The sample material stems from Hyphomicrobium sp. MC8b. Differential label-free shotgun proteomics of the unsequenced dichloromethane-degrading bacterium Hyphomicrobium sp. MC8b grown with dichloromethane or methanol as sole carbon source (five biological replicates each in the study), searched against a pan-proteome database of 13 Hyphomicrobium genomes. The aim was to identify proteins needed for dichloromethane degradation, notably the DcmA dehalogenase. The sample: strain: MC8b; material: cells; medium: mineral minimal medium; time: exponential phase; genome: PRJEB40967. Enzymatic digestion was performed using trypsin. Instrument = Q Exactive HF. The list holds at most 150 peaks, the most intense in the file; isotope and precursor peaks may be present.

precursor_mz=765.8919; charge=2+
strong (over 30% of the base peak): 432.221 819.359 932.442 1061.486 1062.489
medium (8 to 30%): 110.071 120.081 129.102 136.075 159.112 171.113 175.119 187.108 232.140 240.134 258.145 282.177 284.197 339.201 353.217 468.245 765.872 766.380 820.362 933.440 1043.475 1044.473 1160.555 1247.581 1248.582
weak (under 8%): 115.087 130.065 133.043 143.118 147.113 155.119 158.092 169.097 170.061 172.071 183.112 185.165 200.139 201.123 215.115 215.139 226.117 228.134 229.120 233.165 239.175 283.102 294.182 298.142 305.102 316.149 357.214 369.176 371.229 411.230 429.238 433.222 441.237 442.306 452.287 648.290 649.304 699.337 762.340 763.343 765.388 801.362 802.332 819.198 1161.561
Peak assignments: 175.119 y1 | 232.140 y2 | 432.221 y4 | 648.290 y6 | 762.340 y7 | 819.359 y8 | 932.442 y9 | 1061.486 y10 | 1160.555 y11 | 1247.581 y12 | 171.113 b2 | 284.197 b3 | 371.229 b4 | 158.092 y1-17 | 215.115 y2-17 | 802.332 y8-17 | 1043.475 y10-18 | 353.217 b4-18 | 452.287 b5-18 | 143.118 a2 | 159.112 internal SV-28 | 169.097 internal SV-18 | 172.071 internal GN | 183.112 internal LS-18 | 187.108 internal SV | 201.123 internal LS | 229.120 internal VE | 240.134 internal GLS-18 | 258.145 internal GLS | 298.142 internal SVE-18 | 316.149 internal SVE | 357.214 internal GLSV | 433.222 y4 M+1 | 763.343 y7 M+1 | 820.362 y8 M+1 | 933.440 y9 M+1 | 1044.473 y10-18 M+1 | 1062.489 y10 M+1 | 1161.561 y11 M+1 | 1248.582 y12 M+1
Proposed sequence: LGLSVEIGNTDAEGR
ID confidence: 99%
Other contenders: none
Modifications: none
Molecular formula: C63H107N19O25
Calculated mass: 1529.7686 Da
Precursor mass error: +0.5 ppm
Matched intensity: 72%
Source protein: Leucyl aminopeptidase (SAMN04488557_0459, A0A1I7MVG0)
Location: 312-326